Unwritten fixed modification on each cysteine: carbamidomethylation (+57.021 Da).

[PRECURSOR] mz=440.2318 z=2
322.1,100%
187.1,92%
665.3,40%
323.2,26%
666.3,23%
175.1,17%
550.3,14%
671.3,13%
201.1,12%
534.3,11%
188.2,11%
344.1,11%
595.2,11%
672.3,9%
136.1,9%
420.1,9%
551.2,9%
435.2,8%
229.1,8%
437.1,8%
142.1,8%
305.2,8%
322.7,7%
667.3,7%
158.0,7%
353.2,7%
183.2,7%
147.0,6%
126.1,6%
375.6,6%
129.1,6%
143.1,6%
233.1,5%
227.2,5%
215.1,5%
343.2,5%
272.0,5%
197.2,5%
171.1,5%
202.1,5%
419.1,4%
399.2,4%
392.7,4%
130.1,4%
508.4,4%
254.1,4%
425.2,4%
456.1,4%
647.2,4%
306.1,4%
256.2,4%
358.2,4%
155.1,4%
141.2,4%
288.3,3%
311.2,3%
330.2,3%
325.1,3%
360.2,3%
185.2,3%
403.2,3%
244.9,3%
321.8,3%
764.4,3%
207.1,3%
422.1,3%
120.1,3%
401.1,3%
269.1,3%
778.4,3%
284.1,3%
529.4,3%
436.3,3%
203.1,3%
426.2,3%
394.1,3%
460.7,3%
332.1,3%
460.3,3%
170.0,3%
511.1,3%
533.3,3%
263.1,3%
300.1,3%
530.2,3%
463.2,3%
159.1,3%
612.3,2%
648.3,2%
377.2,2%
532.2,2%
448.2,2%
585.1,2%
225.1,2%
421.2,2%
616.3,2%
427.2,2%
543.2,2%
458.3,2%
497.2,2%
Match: TIDLDFR [0.99]
Mods: none; Theoretical neutral mass: 878.4498 Da; Source protein: Sulfotransferase (Tery_3140, Q10ZQ4); Precursor neutral mass: 878.449 Da; Stretches of unproven order: none
Peak assignments: {"120.1": "imm(F)", "175.1": "y1", "187.1": "a2", "215.1": "b2", "305.2": "y2-NH3", "322.1": "y2", "330.2": "b3", "420.1": "y3-NH3", "421.2": "y3-NH3 13C", "425.2": "b4-H2O", "437.1": "y3", "532.2": "y4-H2O", "550.3": "y4", "665.3": "y5", "778.4": "y6"}

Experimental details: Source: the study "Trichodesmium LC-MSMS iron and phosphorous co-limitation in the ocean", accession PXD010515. Biological source: Trichodesmium erythraeum IMS101. The peptides result from digestion with trypsin. Recorded on Orbitrap Fusion. Fragment tolerance: 0.5 m/z.